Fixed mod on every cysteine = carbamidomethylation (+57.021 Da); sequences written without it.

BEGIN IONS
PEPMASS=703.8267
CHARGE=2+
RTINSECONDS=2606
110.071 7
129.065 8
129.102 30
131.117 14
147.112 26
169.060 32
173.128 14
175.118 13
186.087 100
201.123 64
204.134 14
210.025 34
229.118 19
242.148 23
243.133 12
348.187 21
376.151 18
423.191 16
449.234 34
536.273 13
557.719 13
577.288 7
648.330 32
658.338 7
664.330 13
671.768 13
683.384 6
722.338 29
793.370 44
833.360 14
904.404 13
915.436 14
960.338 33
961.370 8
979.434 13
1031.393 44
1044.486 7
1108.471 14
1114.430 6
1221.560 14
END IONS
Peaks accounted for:
- 147.112: y1 +K
- 423.191: y3 +M(ox)E
- 536.273: y4 +L
- 722.338: y6 +GE
- 979.434: y8 +EQ
- 1108.471: y9 +E
- 1221.560: y10 +I
- 186.087: b2 +GQ
- 129.102: y1-H2O
- 658.338: y6-CH4SO
- 833.360: y7-NH3
- 915.436: y8-CH4SO
- 1044.486: y9-CH4SO
- 169.060: b2-NH3
Rank 1: GQIEEQGELM(ox)EK [near certain]
Modified residues: oxidation on M10 | Formula: C57H95N15O24S | Monoisotopic mass: 1405.6395 Da | Precursor mass error: -0.5 ppm | Protein match: Pre-mRNA-processing factor 6 (Prpf6, Q91YR7) | Position in protein: 716-727

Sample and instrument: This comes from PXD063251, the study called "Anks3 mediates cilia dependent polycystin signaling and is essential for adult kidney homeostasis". The sample is from Mus musculus. Proteolysis: trypsin. Note that the instrument was Q Exactive Plus.